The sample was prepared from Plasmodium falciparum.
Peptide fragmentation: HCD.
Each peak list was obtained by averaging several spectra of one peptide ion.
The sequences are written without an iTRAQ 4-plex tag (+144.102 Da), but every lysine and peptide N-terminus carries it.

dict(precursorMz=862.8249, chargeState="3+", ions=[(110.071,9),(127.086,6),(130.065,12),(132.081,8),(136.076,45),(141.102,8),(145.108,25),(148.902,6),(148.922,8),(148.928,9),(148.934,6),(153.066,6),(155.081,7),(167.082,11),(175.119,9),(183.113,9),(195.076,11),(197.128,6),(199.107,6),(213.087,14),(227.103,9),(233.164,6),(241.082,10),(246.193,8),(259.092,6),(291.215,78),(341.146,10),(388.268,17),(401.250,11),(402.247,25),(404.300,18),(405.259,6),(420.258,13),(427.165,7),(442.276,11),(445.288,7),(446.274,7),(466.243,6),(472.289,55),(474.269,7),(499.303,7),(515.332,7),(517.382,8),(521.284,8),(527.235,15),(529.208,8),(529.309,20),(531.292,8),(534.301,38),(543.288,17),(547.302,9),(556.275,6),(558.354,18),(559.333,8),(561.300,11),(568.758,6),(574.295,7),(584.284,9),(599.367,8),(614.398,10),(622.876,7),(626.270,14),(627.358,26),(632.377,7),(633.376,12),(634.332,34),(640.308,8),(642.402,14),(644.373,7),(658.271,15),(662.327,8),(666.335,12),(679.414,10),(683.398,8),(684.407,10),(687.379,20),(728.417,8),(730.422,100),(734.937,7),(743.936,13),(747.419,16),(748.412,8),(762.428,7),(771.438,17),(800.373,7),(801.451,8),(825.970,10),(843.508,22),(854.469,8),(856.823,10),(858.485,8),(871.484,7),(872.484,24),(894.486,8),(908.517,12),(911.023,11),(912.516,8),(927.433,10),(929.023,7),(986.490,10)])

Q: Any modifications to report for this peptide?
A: None to report.

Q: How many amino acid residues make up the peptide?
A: 19 residues in total.

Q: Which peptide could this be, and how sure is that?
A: VIDGLETLDELEKLPVNEK
Confidence: almost certain

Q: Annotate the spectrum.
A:
145.108	intact tag
291.215	y1
402.247	y2-H2O
420.258	y2
472.289	b3
515.332	int. LEK
529.309	b4
534.301	y3
558.354	y7²⁺
614.398	a5
622.876	y8²⁺
642.402	b5
644.373	int. ELEK
679.414	y9²⁺
730.422	y5
734.937	y10-H2O²⁺
743.936	y10²⁺
771.438	b6
801.451	y11²⁺
843.508	y6
854.469	b7-H2O
856.823	precursor-H2O³⁺
872.484	b7
908.517	y13²⁺
929.023	b14²⁺

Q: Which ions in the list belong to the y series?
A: y1, y2, y3, y5, y6, y7, y8, y9, y10, y11 and y13.

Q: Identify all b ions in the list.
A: b3, b4, b5, b6, b7 and b14.